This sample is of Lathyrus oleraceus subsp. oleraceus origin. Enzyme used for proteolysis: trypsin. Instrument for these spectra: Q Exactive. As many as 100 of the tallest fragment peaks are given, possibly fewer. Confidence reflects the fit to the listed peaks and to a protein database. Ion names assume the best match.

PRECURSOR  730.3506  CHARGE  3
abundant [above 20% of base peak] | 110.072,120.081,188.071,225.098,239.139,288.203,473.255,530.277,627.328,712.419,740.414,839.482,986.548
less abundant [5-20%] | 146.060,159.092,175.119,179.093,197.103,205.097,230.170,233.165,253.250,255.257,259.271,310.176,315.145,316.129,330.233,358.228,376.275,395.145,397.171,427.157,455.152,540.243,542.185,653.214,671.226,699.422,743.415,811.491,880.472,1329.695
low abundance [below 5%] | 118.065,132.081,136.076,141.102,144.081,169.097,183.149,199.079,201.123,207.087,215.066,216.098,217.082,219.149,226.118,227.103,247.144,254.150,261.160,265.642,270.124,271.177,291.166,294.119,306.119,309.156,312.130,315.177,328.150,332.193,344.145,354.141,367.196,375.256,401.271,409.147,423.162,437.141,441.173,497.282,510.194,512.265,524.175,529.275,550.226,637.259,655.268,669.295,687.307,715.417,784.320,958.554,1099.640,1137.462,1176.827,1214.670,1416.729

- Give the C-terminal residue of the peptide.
  Tryptophan, written W.

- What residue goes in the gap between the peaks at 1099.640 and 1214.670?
  The gap comes to 115.030. The residue that fits is aspartate (D), residue mass 115.027.

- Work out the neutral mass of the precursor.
  That works out to 2188.030 Da: (m/z − 1.00728) × 3.

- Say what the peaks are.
  y1 +W at 205.097 | b1 +[TMT6plex]-Q at 358.228 | b2 +D at 473.255 | b3 +G at 530.277 | b4 +P at 627.328 | b5 +I at 740.414 | b6 +V at 839.482 | b7 +F at 986.548 | b8 +I at 1099.640 | b9 +D at 1214.670 | b10 +D at 1329.695 | b11 +S at 1416.729 | y2-H2O at 315.145 | y2-NH3 at 316.129 | b3-H2O at 512.265 | a1 at 330.233 | a5 at 712.419 | a6 at 811.491 | a7 at 958.554 | internal SH-CO at 197.103 | internal SH-H2O at 207.087 | internal SQ at 216.098 | internal SE at 217.082 | internal VF-CO at 219.149 | internal SH at 225.098 | internal FI-CO at 233.165 | internal VF at 247.144 | internal FI at 261.160 | internal SHS-H2O at 294.119 | internal SHS at 312.130 | internal IDD at 344.145 | internal HSE at 354.141 | internal DSHS at 427.157 | internal SHSE at 441.173 | internal DDSH at 455.152 | immonium H at 110.072 | immonium F at 120.081 | immonium W at 159.092 | whole tag at 230.170

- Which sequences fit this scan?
  * [TMT6plex]-QDGPIVFIDDSHSESQW, probability 99%

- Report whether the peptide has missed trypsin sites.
  Missed sites: 0.

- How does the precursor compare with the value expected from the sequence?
  Calculated m/z: 730.3498; error: +1.1 ppm.

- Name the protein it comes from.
  Cupin type-1 domain-containing protein (KIW84_076090, A0A9D4VX01, Pisum sativum), residues 173 to 189.

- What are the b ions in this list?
  b1, b2, b3, b4, b5, b6, b7, b8, b9, b10 and b11.